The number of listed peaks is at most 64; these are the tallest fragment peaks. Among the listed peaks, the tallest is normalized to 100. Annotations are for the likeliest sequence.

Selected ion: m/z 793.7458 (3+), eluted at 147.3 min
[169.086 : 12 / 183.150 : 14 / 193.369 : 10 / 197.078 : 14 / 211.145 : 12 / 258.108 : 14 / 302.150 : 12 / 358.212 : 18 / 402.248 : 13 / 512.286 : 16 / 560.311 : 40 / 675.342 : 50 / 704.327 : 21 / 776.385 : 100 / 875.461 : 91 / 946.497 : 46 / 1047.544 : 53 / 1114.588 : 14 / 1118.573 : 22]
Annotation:
402.248,y4
560.311,y6
675.342,y7
776.385,y8
875.461,y9
946.497,y10
1047.544,y11
1118.573,y12
258.108,b2
704.327,b6
1114.588,b10
183.150,int(PL-CO)
211.145,int(PL)
358.212,int(PLF)
Best match: QEADFIVTPLFATAVTDASGVAR (confidence 99%)
Mods: none
Formula: C106H167N27O35
Calculated mass: 2378.2118 Da
Error: +1.6 ppm
Bonds covered: 11 of 22
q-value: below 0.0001
Protein match: Alpha-2-macroglobulin domain-containing protein (CHLRE_16g677765v5, A0A2K3CVV8)
Location: 1360-1382
Protein's organism: Chlamydomonas reinhardtii
Measured neutral mass: 2378.216 Da
Order not shown by the fragments: Q1-E2, A3-I6, V7-L10, A18-S19, G20-R23

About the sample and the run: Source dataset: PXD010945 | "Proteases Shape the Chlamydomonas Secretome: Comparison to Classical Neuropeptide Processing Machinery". Species: Chlamydomonas reinhardtii. The sample: material: soluble secretome of mating gametes; extract: SDS-PAGE gel slice, tryptic digest. Digest: trypsin. Instrument | Orbitrap Fusion.